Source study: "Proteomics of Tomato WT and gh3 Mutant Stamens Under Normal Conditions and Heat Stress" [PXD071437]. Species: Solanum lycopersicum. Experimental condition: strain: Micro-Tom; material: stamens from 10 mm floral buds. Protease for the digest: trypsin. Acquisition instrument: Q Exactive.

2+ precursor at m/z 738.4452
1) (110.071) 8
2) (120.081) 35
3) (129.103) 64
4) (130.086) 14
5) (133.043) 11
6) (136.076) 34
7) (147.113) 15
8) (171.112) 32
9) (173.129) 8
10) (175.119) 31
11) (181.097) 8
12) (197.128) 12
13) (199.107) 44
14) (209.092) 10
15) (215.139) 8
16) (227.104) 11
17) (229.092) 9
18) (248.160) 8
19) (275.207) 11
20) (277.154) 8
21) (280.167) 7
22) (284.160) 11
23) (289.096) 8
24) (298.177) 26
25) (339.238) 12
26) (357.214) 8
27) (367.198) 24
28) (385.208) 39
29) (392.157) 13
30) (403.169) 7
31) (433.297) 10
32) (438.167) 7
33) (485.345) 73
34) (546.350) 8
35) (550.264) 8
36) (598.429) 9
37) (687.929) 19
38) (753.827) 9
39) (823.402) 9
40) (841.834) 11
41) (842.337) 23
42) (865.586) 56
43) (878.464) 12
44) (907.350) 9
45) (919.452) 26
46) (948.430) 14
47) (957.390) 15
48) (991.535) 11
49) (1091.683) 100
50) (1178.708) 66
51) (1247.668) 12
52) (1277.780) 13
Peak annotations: 129.103 [y_1-H2O] | 130.086 [y_1-NH3] | 147.113 [y_1] | 171.112 [a_2] | 181.097 [b_2-H2O] | 197.128 [int. PV] | 199.107 [b_2] | 209.092 [int. PE-H2O] | 227.104 [int. PE] | 275.207 [y_2] | 280.167 [b_3-H2O] | 284.160 [int. PVS] | 298.177 [b_3] | 339.238 [int. PLK] | 357.214 [a_4] | 367.198 [b_4-H2O] | 385.208 [b_4] | 433.297 [y_8++] | 485.345 [y_4] | 546.350 [y_10++] | 598.429 [y_5] | 687.929 [y_13++] | 865.586 [y_8] | 878.464 [b_9] | 991.535 [b_10] | 1091.683 [y_10] | 1178.708 [y_11] | 1277.780 [y_12]
Peptide candidates:
* TPVSPEPAVIPLKK: 99%
PTMs: none
Molecular formula: C69H118N16O19
Precursor error: -0.0 ppm
Share of listed intensity explained: 69%
Cleavages seen: 9 of 13
Protein: Alpha-1,4 glucan phosphorylase (PHO1a, A0A3Q7G8G0)
Residues: 552-565
Protein's organism: Solanum lycopersicum
Neutral mass: 1474.876 Da
Stretches of unproven order: P5-E6, P7-V9, P11-L12